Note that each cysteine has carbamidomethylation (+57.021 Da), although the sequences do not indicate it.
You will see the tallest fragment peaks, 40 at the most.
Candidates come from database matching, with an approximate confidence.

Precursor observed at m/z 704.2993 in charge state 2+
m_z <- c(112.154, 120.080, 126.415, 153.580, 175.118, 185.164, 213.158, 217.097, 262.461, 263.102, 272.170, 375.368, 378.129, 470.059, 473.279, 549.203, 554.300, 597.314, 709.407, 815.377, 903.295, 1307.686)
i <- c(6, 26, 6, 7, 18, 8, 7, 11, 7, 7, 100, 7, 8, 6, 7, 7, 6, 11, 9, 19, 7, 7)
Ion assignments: [(175.118, "y1+ +R"), (272.170, "y2+ +P"), (815.377, "y7+"), (263.102, "b2+ +FD"), (378.129, "b3+ +D"), (120.080, "F immonium")]
First choice: FDDTNPTTEDPR, 90%
Formula: C58H86N16O25 | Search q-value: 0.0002 | Source protein: Glutamine--tRNA ligase (glnS, A0A0K2GIC4) | Species: Nitrospira moscoviensis

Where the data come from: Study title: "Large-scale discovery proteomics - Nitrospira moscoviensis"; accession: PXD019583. Organism(s): Nitrospira moscoviensis. The digesting enzyme was trypsin. Instrument of acquisition: Q Exactive.